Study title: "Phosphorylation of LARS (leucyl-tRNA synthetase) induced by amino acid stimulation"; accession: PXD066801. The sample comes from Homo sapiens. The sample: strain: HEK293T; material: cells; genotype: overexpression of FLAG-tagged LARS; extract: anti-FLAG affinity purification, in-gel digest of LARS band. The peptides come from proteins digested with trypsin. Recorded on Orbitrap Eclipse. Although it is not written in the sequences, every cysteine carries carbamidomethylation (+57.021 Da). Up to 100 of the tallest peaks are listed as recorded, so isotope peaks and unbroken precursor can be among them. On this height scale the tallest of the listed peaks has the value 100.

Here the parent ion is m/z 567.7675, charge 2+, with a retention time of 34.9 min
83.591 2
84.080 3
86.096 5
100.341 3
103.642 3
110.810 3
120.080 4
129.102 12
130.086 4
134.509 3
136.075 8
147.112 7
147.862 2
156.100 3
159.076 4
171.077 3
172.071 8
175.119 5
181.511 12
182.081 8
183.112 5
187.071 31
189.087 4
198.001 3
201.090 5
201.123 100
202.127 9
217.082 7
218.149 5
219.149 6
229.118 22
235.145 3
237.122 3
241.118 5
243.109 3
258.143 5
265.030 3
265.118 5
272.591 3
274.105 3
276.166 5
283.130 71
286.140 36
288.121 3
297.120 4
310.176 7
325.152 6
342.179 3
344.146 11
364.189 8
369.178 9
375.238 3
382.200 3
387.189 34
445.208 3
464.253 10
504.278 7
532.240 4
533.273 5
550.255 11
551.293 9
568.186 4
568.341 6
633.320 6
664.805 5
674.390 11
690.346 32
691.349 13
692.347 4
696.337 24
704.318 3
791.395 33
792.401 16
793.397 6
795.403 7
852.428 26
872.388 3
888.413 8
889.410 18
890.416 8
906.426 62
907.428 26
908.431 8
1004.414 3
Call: DLDTGEEVTR [firm, 99%]
PTMs: none
Monoisotopic mass: 1133.5200 Da
Share of listed intensity explained: 50%
Protein: Tubulin--tyrosine ligase-like protein 12 (TTLL12, Q14166)
Residues: 231-240
Organism: Homo sapiens
Stretches of unproven order: D1-L2
Fragment annotation: 175.119: y(1) +R, 276.166: y(2) +T, 375.238: y(3) +V, 504.278: y(4) +E, 633.320: y(5) +E, 690.346: y(6) +G, 791.395: y(7) +T, 906.426: y(8) +D, 229.118: b(2) +DL, 344.146: b(3) +D, 387.189: y(7)-18^2+, 888.413: y(8)-18, 201.123: a(2), 159.076: int TG, 187.071: int GE, 189.087: int DT-28, 217.082: int DT, 274.105: int DTG, 288.121: int TGE, 86.096: imm. L/I, 202.127: a(2) iso1, 691.349: y(6) iso1, 692.347: y(6) iso2, 792.401: y(7) iso1, 907.428: y(8) iso1, 908.431: y(8) iso2